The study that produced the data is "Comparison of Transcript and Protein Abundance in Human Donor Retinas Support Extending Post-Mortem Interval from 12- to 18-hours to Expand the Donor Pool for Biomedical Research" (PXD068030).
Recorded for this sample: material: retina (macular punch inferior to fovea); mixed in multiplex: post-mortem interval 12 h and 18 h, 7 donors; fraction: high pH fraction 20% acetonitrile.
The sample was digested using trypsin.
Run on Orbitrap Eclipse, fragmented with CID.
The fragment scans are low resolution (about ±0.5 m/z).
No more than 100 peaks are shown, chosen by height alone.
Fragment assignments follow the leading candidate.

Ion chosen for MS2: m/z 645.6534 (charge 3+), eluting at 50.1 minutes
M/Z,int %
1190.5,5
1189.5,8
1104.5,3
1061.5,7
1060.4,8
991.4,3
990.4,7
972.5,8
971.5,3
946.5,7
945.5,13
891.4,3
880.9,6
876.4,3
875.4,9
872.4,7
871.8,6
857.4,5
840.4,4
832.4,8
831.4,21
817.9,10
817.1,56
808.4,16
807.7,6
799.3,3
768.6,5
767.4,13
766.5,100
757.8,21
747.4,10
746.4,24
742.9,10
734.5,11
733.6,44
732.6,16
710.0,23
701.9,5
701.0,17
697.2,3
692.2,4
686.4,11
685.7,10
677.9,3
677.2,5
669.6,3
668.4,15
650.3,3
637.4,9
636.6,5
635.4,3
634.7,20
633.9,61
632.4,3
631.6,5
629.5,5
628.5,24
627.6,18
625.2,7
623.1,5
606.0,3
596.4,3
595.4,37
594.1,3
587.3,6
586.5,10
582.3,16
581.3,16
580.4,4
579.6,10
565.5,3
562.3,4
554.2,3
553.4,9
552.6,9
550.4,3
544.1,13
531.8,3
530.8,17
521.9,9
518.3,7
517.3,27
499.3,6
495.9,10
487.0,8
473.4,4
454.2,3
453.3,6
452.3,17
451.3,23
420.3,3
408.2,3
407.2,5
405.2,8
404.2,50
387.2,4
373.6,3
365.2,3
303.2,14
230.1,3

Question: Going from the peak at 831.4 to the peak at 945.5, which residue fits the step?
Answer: The gap equals 114.1 and corresponds to asparagine (N), which has a residue mass of 114.0.

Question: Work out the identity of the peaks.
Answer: 766.5 b10^2, 817.1 b11^2, 404.2 y3, 595.4 b7^2, 517.3 y4, 746.4 y6, 710.0 b9^2, 831.4 b4, 701.0 b9-H2O^2, 530.8 b6^2, 581.3 b2, 668.4 b3, 303.2 y2, 945.5 b5, 495.9 y8^2, 747.4 y6+i, 552.6 y9^2, 875.4 y7, 521.9 b6-H2O^2, 832.4 b4+i, 405.2 y3+i, 1189.5 b7, 972.5 y8-H2O, 1060.4 b6, 990.4 y8, 518.3 y4+i, 946.5 b5+i, 1061.5 b6+i, 499.3 y4-H2O, 880.9 b12^2, 1190.5 b7+i, 857.4 y7-H2O, 387.2 y3-NH3, 669.6 b3+i, 677.9 y11^2, 876.4 y7+i, 1104.5 y9, 991.4 y8+i

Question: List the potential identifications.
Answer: [+304.2071]-FESYNDETQLTQR, probability 99%

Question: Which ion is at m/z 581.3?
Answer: Ion b2 is the peak at m/z 581.3: the first 2 residues (FE), charge 1+.

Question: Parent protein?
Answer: Retinal-specific phospholipid-transporting ATPase ABCA4 (ABCA4, P78363), residues 525 to 537.

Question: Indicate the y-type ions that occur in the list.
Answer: y2, y3, y4, y6, y7, y8, y9 and y11.

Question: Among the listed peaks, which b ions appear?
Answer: b2, b3, b4, b5, b6, b7, b9, b10, b11 and b12.